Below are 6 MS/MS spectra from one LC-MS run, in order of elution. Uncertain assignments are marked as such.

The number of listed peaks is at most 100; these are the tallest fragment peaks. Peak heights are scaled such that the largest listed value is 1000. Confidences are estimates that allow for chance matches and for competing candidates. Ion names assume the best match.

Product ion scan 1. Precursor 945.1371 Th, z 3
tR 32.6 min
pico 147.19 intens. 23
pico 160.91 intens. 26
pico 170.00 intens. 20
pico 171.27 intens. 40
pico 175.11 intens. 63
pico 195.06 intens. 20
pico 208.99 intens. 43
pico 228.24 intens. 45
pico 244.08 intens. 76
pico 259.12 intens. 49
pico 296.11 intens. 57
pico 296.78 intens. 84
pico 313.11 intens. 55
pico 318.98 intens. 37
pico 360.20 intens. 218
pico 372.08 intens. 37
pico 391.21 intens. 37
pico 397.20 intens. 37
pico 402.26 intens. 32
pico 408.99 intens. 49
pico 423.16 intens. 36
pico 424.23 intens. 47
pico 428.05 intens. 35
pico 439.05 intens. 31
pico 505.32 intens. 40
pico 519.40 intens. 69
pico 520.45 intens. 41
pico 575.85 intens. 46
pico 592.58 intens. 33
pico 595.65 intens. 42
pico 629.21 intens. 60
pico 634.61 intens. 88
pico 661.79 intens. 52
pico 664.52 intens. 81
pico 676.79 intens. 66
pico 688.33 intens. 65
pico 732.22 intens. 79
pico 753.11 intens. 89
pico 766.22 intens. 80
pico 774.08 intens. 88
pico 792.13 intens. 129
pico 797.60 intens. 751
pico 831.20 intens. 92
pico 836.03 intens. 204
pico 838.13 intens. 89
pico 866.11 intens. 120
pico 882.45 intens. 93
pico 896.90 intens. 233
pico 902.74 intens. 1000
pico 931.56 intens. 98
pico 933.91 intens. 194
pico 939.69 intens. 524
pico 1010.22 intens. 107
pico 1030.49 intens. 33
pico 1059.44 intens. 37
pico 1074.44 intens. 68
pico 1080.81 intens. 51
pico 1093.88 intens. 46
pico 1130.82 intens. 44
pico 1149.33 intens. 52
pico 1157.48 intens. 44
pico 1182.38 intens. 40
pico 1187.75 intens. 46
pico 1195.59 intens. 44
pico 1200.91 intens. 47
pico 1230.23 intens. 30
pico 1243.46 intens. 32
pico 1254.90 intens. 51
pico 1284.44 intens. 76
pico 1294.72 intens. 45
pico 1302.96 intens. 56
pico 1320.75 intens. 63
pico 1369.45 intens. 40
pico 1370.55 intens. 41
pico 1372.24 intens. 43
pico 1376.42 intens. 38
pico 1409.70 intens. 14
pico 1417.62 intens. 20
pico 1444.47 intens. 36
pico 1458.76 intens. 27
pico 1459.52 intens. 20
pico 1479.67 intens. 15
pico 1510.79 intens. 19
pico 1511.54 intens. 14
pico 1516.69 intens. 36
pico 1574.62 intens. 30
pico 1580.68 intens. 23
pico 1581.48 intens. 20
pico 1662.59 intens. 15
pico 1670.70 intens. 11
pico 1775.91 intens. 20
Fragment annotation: nothing assigned
Putative peptide: no confident match
Precursor neutral mass: 2832.389 Da

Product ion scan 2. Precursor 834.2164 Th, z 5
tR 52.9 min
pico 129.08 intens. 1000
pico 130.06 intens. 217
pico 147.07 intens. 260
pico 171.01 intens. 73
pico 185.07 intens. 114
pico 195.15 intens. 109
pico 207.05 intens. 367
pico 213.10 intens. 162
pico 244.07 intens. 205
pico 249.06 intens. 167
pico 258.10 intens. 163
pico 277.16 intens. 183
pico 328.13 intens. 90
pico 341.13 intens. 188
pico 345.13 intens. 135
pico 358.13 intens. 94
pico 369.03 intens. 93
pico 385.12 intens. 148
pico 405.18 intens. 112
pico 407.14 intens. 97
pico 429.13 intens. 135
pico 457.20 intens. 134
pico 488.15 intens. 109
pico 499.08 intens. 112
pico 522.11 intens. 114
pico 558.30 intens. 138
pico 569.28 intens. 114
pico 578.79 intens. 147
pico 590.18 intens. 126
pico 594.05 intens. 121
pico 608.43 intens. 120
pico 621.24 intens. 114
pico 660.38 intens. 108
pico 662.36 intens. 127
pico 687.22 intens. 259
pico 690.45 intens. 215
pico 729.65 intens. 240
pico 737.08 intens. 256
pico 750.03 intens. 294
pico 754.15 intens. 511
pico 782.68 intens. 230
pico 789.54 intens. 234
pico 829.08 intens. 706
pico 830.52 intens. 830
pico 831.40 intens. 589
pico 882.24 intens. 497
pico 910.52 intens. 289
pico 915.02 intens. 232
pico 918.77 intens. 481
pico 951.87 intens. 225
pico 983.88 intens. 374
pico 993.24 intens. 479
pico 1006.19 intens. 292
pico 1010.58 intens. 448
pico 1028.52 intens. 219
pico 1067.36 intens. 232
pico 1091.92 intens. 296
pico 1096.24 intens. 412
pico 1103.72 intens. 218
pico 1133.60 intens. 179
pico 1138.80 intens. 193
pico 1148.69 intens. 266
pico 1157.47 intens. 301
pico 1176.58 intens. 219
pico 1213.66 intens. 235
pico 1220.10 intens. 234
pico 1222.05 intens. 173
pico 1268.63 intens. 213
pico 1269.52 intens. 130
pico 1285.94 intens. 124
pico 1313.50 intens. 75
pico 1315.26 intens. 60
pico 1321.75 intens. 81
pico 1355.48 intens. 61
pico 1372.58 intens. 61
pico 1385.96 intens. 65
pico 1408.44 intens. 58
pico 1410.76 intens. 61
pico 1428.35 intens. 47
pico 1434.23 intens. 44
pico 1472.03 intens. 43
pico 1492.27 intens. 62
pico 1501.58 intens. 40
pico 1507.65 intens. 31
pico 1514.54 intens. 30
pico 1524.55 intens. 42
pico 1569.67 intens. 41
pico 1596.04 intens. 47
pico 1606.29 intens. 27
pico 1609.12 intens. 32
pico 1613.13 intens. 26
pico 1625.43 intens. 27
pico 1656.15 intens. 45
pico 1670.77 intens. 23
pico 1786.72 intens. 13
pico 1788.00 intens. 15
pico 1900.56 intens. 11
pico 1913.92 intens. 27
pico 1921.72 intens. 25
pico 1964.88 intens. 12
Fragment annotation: nothing assigned
Putative peptide: unassigned
Precursor neutral mass: 4166.046 Da

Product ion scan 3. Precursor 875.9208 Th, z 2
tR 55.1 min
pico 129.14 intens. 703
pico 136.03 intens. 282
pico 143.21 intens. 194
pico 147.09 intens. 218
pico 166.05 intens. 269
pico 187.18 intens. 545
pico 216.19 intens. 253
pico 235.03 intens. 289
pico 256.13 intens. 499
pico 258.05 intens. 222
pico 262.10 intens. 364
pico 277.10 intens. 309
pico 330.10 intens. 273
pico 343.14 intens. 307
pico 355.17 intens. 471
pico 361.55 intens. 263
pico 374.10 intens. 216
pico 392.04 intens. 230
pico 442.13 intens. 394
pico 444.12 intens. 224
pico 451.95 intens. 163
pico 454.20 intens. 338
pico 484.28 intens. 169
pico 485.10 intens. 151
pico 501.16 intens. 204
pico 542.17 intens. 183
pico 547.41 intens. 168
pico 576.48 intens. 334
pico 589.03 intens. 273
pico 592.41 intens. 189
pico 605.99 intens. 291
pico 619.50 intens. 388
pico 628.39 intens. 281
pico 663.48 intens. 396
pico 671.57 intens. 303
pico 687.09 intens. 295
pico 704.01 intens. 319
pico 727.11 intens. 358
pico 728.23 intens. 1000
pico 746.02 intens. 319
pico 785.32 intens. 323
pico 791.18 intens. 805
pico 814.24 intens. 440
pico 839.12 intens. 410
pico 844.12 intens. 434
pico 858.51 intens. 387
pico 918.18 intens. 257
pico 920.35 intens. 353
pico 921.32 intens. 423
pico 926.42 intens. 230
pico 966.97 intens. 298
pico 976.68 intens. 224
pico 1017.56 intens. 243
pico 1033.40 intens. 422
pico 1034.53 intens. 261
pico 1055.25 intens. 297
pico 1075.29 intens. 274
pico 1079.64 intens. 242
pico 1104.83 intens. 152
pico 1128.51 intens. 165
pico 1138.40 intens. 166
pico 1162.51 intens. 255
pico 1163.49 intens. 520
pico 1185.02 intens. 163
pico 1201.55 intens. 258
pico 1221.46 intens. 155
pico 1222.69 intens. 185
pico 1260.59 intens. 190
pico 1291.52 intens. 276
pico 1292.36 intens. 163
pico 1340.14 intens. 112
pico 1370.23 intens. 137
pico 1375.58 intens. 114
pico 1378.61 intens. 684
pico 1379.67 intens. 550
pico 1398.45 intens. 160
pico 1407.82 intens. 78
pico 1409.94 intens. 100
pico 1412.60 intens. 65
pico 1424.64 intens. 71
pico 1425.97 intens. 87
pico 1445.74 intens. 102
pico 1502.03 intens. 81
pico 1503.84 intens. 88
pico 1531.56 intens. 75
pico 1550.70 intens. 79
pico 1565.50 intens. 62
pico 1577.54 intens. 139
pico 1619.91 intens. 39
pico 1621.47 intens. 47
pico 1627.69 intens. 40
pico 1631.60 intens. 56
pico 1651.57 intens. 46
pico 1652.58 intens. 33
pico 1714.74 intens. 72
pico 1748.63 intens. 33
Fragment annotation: 791.18 = y(7)+, 1378.61 = y(12)+, 1379.67 = y(12)+ isotope, 187.18 = b(2)+, 256.13 = b(3)-H2O+, 355.17 = b(4)-H2O+, 1033.40 = y(9)+, 442.13 = b(5)-H2O+, 262.10 = y(2)+, 920.35 = y(8)+, 1291.52 = y(11)+, 1034.53 = y(9)+ isotope, 1162.51 = y(10)+, 374.10 = y(3)-NH3+, 1292.36 = y(11)+ isotope, 1651.57 = y(15)+, 1652.58 = y(15)+ isotope
Putative peptide: VSSVSEELEASELESR
Chance of being right: 99%
Source protein: Kinetochore protein NDC80 (ndc80.L, Q0IH25)
Precursor neutral mass: 1749.827 Da

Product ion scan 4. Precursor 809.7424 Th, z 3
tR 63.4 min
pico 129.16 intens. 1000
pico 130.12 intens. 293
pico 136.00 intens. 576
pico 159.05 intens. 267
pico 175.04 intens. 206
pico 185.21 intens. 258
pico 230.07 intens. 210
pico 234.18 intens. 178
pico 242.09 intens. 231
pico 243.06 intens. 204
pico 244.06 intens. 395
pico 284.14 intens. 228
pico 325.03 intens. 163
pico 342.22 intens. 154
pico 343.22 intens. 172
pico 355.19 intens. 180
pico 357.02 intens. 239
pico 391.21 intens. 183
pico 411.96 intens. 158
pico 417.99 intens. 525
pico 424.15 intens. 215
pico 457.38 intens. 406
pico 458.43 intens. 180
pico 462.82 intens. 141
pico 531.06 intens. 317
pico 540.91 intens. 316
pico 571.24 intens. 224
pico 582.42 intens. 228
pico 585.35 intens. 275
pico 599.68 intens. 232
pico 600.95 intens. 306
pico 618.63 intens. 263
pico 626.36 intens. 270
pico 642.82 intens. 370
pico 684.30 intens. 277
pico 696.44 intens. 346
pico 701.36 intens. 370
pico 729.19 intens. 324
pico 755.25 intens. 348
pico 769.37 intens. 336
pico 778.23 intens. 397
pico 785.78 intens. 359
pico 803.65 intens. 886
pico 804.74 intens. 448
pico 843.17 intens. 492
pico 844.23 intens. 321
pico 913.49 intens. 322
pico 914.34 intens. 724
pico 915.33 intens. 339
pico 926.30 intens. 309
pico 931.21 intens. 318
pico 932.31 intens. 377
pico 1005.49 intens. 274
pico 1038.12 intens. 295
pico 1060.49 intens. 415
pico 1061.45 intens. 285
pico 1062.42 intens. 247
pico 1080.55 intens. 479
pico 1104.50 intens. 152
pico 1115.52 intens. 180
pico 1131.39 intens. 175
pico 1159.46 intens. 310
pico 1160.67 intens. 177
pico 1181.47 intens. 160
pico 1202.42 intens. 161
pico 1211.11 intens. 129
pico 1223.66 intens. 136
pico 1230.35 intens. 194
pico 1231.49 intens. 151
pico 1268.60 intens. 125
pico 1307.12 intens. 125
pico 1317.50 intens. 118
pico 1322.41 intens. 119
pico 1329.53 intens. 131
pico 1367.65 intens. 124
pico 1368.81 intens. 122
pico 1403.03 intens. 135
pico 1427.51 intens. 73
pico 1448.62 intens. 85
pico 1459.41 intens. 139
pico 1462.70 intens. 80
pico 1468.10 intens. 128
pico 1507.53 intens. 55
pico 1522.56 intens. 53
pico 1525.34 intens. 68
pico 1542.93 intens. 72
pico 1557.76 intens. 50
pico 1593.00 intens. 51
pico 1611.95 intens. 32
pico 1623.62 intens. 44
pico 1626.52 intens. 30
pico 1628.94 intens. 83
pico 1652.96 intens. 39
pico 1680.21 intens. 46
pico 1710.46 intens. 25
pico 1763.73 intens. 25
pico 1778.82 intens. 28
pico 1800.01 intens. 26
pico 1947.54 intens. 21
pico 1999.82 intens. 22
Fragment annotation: 803.65 = p-H2O+++, 914.34 = b(8)+, 417.99 = y(4)+, 843.17 = b(7)+, 1060.49 = y(10)+, 701.36 = y(7)+, 915.33 = b(8)+ isotope, 844.23 = b(7)+ isotope, 931.21 = y(9)+ or y(18)++, 1159.46 = y(11)+, 1061.45 = y(10)+ isotope, 684.30 = b(13)++ or y(7)-NH3+, 1005.49 = b(19)++, 599.68 = b(11)++, 284.14 = b(5)++, 571.24 = y(11)-H2O++, 424.15 = a(4)+, 1230.35 = y(12)+, 234.18 = y(2)+, 1231.49 = y(12)+ isotope, 1329.53 = y(13)+, 1268.60 = b(12)+, 1367.65 = b(13)+, 1368.81 = b(13)+ isotope
Putative peptide: TVNHDFEAPSVAVEETPSVAISK
Chance of being right: 95%
Source protein: Myc box-dependent-interacting protein 1 (bin1.S, A0A8J1LVQ7)
Precursor neutral mass: 2426.205 Da

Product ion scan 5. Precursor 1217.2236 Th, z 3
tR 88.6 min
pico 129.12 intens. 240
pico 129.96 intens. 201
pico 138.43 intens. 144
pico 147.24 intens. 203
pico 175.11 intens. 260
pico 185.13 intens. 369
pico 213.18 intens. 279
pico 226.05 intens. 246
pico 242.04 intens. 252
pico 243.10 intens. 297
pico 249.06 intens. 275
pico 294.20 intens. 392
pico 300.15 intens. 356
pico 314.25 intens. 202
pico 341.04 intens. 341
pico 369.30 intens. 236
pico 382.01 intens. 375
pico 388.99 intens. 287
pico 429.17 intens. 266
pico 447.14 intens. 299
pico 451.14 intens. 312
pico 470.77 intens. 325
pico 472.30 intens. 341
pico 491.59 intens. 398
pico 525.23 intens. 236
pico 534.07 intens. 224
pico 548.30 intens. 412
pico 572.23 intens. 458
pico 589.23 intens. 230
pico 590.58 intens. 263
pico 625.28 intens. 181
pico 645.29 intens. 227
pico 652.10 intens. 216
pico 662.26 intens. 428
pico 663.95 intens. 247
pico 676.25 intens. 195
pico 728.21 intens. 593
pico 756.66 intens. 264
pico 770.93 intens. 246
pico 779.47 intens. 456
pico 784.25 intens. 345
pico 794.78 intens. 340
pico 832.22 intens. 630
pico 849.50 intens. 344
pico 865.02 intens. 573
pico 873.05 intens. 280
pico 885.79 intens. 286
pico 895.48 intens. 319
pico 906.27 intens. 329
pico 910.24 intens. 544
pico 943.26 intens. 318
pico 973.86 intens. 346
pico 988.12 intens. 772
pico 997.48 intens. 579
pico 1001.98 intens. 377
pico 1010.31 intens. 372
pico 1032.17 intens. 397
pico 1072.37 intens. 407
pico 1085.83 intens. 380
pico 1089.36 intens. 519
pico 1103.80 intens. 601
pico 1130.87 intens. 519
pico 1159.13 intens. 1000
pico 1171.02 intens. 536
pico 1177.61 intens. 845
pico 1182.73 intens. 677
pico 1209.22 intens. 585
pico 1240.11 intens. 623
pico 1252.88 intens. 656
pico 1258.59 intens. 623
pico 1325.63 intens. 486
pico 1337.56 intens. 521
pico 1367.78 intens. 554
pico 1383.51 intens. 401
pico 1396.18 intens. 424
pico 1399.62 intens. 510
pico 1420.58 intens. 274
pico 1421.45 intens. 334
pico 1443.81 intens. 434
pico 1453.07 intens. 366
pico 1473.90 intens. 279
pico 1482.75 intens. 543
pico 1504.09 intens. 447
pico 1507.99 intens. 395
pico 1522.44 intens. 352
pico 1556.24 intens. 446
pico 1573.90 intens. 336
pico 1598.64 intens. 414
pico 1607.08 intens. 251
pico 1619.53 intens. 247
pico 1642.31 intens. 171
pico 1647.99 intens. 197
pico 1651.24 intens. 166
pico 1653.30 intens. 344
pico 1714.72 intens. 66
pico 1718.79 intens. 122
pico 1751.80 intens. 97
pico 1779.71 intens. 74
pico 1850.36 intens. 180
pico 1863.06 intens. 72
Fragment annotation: nothing assigned
Putative peptide: not identified
Precursor neutral mass: 3648.649 Da

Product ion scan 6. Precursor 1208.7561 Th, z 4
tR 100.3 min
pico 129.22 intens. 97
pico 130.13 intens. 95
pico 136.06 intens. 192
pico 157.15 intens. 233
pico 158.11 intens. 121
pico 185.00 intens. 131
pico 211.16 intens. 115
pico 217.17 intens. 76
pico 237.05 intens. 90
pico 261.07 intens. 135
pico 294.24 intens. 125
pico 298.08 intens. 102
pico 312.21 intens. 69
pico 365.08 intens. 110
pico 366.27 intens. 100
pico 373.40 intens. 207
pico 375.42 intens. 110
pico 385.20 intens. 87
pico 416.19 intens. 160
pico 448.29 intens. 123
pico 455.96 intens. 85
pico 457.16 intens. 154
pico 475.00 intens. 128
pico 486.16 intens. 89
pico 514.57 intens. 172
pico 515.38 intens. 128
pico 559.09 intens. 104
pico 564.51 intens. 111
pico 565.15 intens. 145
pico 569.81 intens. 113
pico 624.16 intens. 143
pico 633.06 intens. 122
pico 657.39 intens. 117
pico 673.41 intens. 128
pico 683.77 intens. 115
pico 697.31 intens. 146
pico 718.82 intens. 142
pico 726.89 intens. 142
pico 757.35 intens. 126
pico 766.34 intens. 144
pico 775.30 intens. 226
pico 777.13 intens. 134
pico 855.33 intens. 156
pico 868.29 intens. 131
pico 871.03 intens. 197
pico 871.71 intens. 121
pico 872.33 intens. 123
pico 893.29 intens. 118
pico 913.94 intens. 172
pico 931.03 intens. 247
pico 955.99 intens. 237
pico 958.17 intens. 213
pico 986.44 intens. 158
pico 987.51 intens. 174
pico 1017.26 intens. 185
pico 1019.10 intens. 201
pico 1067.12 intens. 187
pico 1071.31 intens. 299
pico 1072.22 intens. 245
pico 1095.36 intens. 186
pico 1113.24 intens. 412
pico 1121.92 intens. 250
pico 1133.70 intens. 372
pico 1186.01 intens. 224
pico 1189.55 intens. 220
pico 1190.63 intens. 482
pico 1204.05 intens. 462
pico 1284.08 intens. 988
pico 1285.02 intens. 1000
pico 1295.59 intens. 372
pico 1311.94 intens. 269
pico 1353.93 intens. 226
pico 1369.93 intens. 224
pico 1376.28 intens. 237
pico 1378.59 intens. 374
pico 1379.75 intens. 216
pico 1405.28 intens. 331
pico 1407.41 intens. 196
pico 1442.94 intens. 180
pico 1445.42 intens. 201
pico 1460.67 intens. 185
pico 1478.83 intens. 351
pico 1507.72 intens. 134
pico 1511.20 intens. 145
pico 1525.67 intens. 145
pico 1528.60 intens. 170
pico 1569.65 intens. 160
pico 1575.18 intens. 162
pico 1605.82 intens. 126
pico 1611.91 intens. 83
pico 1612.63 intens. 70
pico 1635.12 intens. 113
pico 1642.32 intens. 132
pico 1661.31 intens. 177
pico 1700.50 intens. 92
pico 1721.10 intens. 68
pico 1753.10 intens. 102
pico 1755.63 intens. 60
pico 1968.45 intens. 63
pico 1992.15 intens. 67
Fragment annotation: nothing assigned
Putative peptide: no peptide assigned
Precursor neutral mass: 4830.995 Da

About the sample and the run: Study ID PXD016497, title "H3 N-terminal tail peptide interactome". The sample comes from Xenopus laevis. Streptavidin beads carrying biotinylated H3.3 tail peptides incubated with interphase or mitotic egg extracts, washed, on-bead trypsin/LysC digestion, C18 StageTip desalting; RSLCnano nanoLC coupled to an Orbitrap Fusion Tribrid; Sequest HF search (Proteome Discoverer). The digesting enzyme was trypsin. Fragmented by HCD. Low-resolution MS/MS; allow 0.5 m/z on fragment masses.